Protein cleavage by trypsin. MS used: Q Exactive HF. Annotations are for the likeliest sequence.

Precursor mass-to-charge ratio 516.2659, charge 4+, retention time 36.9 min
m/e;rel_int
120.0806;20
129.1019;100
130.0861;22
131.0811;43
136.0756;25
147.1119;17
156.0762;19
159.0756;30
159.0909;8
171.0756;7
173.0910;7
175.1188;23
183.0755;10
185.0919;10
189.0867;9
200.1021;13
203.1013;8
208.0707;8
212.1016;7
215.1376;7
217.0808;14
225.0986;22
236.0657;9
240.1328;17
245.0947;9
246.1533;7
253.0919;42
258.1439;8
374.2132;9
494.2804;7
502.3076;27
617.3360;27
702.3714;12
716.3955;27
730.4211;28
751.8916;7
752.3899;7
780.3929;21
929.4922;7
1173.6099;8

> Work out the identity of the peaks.
175.12 -> y1 | 246.15 -> y2 | 374.21 -> y3 | 502.31 -> y4 | 617.34 -> y5 | 730.42 -> y6 | 494.28 -> y8^2 | 1173.61 -> y10 | 751.89 -> y13^2 | 159.08 -> b2 | 212.10 -> b3-H2O | 131.08 -> a2 | 752.39 -> y13^2 iso1

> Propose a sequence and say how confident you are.
SAAQTTSELADEKLDKQAR
Probability correct: 0.99
Lower-ranked matches: -

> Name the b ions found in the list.
b2.

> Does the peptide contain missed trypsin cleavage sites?
2; cleavage was missed after K13 and K16.